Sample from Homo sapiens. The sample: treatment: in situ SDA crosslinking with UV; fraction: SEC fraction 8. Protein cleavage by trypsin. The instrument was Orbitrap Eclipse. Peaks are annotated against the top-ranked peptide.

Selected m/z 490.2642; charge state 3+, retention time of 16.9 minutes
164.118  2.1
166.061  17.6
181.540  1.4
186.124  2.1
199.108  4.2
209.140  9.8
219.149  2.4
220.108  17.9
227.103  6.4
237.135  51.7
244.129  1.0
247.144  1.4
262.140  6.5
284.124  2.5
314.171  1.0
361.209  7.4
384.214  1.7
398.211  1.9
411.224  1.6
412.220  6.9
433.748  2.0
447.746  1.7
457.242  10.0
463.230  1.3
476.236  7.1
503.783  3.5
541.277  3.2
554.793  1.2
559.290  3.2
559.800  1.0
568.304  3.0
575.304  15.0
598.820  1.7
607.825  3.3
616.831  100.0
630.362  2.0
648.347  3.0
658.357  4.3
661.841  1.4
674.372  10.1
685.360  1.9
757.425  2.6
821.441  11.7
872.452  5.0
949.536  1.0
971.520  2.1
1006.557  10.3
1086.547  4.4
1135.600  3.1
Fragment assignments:
y11(2+): 616.831
b2: 237.135
y5: 575.304
y7: 821.441
y9: 1006.557
y6: 674.372
y12(3+): 457.242
a2: 209.140
y3: 361.209
y4: 476.236
int PEGK: 412.220
y2: 262.140
int PE: 227.103
int PEGKFV: 658.357
int PE-CO: 199.108
y9(2+): 503.783
y11-H2O(2+): 607.825
int PEGKF: 559.290
y10: 1135.600
b6: 648.347
y10(2+): 568.304
int PEG: 284.124
int FV-CO: 219.149
int GK: 186.124
b7(2+): 398.211
y12(2+): 685.360
b8(2+): 447.746
y7(2+): 411.224
b12(2+): 661.841
int FV: 247.144
b4: 463.230
b10(2+): 554.793
y2-H2O: 244.129
y8: 949.536
int VVD: 314.171
Peptide call: VHPEGKFVVDVDK
Assignment confidence: 99%
Alternative assignments: none
Mods: none
Calculated mass: 1467.7722 Da
Bond coverage: 12 of 12
From protein: 26S proteasome regulatory subunit 8 (PSMC5, P62195)
Protein positions: 89-101